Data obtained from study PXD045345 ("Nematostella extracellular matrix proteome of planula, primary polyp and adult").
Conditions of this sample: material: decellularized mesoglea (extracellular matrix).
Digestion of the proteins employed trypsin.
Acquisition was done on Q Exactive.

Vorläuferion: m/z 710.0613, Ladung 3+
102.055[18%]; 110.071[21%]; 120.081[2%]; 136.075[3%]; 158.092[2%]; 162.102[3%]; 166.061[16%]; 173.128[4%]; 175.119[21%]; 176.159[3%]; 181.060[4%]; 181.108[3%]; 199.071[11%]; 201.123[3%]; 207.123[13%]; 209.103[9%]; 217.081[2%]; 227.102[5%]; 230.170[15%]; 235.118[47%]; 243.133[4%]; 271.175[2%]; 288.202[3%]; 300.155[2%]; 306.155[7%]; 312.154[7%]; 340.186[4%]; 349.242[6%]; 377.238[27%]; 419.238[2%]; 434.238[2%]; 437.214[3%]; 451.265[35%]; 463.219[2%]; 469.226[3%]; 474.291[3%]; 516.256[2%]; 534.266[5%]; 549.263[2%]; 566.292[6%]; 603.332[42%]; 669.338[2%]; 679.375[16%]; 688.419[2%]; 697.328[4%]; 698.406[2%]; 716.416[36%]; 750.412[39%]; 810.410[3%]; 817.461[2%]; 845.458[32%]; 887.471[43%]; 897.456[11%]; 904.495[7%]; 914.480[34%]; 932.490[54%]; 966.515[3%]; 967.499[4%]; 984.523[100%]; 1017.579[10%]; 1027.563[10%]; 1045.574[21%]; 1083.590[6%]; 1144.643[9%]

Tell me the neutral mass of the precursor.
The neutral mass is 2127.162 Da, from (m/z − 1.00728) × 3.

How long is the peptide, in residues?
16 residues.

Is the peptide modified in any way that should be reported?
Yes, the following: a TMT 6/10/11-plex tag on the N-terminus.

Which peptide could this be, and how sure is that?
1. (+229.16)-FPELESLVPHALDYIR	99%

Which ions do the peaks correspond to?
102.06 [immonium E], 110.07 [immonium H], 120.08 [immonium F], 136.08 [immonium Y], 158.09 [y1-NH3+], 173.13 [int(SL-CO)], 175.12 [y1+], 181.11 [int(HA-CO)], 199.07 [int(ES-H2O)], 201.12 [int(SL)], 207.12 [int(PH-CO)], 209.10 [int(HA)], 217.08 [int(ES)], 227.10 [int(PE)], 230.17 [cleaved tag], 235.12 [int(PH)], 243.13 [int(EL)], 271.18 [y2-NH3+], 288.20 [y2+], 300.16 [int(ALD)], 306.16 [int(PHA)], 340.19 [int(PEL)], 349.24 [a1+], 377.24 [b1+], 419.24 [int(PHAL)], 434.24 [y3-NH3+], 437.21 [int(HALD)], 451.27 [y3+], 463.22 [int(ALDY)], 469.23 [int(PELE)], 474.29 [b2+], 534.27 [int(PHALD)], 549.26 [y4-NH3+], 566.29 [y4+], 603.33 [b3+], 679.38 [y5+], 688.42 [a4+], 697.33 [int(PHALDY)], 698.41 [b4-H2O+], 716.42 [b4+], 750.41 [y6+], 817.46 [a5+], 845.46 [b5+], 887.47 [y7+], 904.50 [a6+], 914.48 [b6-H2O+], 932.49 [b6+], 966.52 [y8-H2O+], 967.50 [y8-NH3+], 984.52 [y8+], 1017.58 [a7+], 1027.56 [b7-H2O+], 1045.57 [b7+], 1083.59 [y9+], 1144.64 [b8+]